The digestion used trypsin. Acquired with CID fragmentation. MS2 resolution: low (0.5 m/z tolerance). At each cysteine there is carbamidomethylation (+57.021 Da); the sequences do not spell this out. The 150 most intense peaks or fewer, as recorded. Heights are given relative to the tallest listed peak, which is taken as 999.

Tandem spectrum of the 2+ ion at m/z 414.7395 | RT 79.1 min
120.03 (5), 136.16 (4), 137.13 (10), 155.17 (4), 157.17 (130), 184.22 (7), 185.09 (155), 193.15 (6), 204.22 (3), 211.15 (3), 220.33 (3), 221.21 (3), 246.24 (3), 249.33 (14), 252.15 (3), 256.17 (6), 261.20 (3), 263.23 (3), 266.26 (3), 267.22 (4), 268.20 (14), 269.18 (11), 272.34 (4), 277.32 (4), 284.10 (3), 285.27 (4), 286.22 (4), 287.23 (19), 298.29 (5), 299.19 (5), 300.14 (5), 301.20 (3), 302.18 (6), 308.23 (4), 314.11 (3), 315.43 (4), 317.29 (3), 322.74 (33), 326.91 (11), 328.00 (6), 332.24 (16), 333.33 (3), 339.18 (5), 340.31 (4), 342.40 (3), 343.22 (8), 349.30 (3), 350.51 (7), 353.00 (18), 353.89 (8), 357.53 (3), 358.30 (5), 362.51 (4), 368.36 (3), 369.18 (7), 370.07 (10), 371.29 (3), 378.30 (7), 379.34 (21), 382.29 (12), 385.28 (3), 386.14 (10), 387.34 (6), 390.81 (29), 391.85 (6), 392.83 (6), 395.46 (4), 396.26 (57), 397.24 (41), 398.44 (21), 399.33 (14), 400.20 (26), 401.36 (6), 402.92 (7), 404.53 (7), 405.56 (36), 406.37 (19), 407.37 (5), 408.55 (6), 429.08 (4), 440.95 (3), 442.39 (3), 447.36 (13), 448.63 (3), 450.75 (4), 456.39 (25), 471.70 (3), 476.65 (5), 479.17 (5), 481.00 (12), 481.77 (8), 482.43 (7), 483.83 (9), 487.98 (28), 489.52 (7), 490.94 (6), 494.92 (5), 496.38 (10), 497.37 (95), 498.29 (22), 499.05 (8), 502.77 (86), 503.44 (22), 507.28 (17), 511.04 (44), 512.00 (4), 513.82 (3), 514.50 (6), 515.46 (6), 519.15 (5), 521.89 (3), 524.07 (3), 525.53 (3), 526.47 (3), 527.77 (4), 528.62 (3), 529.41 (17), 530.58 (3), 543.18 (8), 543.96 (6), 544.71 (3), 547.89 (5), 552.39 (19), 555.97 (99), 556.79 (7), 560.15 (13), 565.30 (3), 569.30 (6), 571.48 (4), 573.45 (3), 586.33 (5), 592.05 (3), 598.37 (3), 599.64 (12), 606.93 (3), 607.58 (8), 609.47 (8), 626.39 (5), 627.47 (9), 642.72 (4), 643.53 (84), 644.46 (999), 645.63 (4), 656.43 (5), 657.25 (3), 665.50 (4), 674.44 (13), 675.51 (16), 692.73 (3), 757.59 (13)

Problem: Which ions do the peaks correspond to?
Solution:
y4	497.37
y5	644.46
y5^2	322.74
y6^2	379.34
b2	185.09
a2	157.17
y4 13C	498.29
y5 13C	645.63

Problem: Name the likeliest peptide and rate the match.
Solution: ALFDLNK[Label:13C(6)15N(2)]
Reliability: high, 99%

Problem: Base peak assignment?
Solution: The annotation at m/z 644.46 is y5, which stands for the last 5 residues (FDLNK), charge 1+.

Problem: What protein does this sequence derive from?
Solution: Uncharacterized protein SAV1409 (SAV1409, Q99U78), residues 19 to 25.